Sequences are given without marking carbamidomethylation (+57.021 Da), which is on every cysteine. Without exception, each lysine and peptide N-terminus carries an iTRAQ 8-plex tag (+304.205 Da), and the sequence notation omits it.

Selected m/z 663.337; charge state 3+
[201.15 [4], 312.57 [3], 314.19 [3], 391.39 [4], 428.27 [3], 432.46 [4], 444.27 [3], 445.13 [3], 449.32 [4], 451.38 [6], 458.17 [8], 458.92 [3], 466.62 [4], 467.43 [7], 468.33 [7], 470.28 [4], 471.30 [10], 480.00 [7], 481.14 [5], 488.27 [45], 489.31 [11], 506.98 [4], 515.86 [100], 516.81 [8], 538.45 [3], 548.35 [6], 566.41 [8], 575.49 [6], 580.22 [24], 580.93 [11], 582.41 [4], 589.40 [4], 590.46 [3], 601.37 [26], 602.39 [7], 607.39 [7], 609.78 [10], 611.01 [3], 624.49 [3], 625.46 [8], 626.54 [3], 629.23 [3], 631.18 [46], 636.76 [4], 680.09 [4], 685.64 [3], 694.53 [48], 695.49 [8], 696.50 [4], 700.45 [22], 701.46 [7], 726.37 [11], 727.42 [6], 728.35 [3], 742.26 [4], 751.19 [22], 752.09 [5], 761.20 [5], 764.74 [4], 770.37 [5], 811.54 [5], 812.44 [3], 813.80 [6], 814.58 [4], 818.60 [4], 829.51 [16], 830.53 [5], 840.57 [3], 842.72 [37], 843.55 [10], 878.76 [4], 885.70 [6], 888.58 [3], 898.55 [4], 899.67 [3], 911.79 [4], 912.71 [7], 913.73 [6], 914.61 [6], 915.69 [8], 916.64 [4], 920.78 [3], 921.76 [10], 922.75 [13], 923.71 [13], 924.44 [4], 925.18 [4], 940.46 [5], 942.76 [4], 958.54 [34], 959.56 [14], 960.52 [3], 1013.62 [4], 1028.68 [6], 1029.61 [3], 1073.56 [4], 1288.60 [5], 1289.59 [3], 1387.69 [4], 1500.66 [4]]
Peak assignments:
m/z 468.33: b1
m/z 470.28: y4-H2O
m/z 488.27: y4
m/z 489.31: y4 iso1
m/z 515.86: b5++
m/z 580.22: b6++
m/z 601.37: y5
m/z 602.39: y5 iso1
m/z 607.39: b2-NH3
m/z 624.49: b2
m/z 694.53: b8++
m/z 700.45: y6
m/z 701.46: y6 iso1
m/z 751.19: b9++
m/z 829.51: y7
m/z 830.53: y7 iso1
m/z 842.72: b11++
m/z 915.69: b4
m/z 916.64: b4 iso1
m/z 958.54: y8
m/z 959.56: y8 iso1
m/z 1073.56: y9
m/z 1288.60: b7
m/z 1289.59: b7 iso1
m/z 1387.69: b8
ID: YRYQDEEVLPSER, probability 0.99
PTMs: only the fixed ones | Chemical formula: C80[13C]7H134N23[15N]O29 | Intensity explained: 52% | Bonds covered: 9 of 12 | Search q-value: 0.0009 | Protein match: Disks large homolog 1 (Dlg1, Q62696) | Measured neutral mass: 1986.989 Da

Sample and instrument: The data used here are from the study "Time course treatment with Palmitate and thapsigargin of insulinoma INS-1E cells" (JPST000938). Species: Rattus rattus. Proteins were cut into peptides with trypsin. The peptide ions were fragmented by CID; the mass spectrometer was LTQ Orbitrap Velos. Low-resolution MS/MS; allow 0.5 m/z on fragment masses.